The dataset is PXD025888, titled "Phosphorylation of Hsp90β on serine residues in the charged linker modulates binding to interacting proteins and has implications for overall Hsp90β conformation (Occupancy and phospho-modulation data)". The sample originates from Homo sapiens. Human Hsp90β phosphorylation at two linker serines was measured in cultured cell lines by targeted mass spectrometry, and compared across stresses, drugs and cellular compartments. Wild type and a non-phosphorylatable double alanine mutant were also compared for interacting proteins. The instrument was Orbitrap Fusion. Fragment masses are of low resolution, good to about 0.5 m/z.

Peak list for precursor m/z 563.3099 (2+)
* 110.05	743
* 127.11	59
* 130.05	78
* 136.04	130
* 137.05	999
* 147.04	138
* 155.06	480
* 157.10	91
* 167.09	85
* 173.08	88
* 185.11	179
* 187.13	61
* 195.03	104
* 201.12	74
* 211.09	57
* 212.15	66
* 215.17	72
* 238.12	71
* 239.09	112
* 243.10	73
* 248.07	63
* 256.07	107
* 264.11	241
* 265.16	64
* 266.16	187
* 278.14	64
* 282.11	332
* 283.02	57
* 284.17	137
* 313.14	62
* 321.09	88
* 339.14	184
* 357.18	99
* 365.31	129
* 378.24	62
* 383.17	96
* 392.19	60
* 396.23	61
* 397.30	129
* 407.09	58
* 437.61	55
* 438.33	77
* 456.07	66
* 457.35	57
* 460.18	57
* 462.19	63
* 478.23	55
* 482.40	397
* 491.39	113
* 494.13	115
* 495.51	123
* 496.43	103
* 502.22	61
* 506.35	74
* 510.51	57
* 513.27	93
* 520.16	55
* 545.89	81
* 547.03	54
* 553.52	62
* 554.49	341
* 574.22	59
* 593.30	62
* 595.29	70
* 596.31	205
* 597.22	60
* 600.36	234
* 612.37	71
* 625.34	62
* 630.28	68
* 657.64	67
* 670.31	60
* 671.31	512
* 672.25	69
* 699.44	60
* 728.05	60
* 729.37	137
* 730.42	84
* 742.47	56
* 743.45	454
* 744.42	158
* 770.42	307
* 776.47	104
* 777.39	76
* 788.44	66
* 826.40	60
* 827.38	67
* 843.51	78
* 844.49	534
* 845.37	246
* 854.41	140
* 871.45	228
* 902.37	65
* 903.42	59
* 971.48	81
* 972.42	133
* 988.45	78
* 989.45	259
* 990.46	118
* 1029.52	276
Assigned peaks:
- 136.04: imm(Y)
- 137.05: y1-H2O
- 155.06: y1
- 266.16: y2-H2O
- 284.17: y2
- 321.09: b3-NH3
- 365.31: b6++
- 397.30: y3
- 478.23: y4-H2O
- 495.51: y8++
- 554.49: parent-H2O++
- 612.37: b5-H2O
- 625.34: y5
- 630.28: b5
- 729.37: b6
- 730.42: b6 M+1
- 788.44: y6
- 902.37: y7
- 971.48: b8
- 972.42: y8-NH3
- 989.45: y8
- 990.46: y8 M+1
Suggested sequence: K(+8.01)SNYEVLEK(+8.01)
Certainty: confident, 99%
Modified residues: a heavy SILAC label on K1 and a heavy SILAC label on K9 | Formula: C37[13C]12H80N8[15N]4O17 | Share of listed intensity explained: 29% | Protein match: Focal adhesion kinase 1 (PTK2, Q05397) | Position in protein: 191-199 | Observed mass: 1124.605 Da | Order not shown by the fragments: none